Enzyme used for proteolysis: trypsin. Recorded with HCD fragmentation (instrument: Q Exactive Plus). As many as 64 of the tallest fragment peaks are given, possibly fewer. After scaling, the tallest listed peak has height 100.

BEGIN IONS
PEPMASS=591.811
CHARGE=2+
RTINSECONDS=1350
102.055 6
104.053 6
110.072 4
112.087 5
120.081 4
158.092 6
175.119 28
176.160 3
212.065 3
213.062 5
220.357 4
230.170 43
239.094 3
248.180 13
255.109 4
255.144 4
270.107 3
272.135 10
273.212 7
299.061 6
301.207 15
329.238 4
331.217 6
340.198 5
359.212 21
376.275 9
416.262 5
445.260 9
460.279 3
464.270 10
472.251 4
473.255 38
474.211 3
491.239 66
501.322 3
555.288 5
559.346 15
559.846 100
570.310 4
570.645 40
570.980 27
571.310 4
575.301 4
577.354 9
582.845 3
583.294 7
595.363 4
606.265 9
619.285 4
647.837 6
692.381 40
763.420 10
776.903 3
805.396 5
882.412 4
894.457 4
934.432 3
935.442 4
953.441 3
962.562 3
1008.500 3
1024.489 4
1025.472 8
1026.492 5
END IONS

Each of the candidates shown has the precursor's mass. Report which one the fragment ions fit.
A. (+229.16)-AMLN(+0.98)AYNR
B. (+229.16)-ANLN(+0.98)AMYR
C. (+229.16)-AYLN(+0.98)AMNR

Final answer: C, (+229.16)-AYLN(+0.98)AMNR. b and y ion matches: 5 for A, 4 for B and 11 for C.

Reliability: 0.99
Peaks accounted for:
491.239: y4
230.170: whole tag
692.381: b4
175.119: y1
301.207: b1
559.346: b3-H2O
464.270: b2
272.135: y2-NH3
763.420: b5
606.265: y5
577.354: b3
273.212: a1
583.294: precursor-NH3^2
158.092: y1-NH3
104.053: imm. M
112.087: imm. R-NH3
882.412: y7
894.457: b6
474.211: y4-NH3
1008.500: b7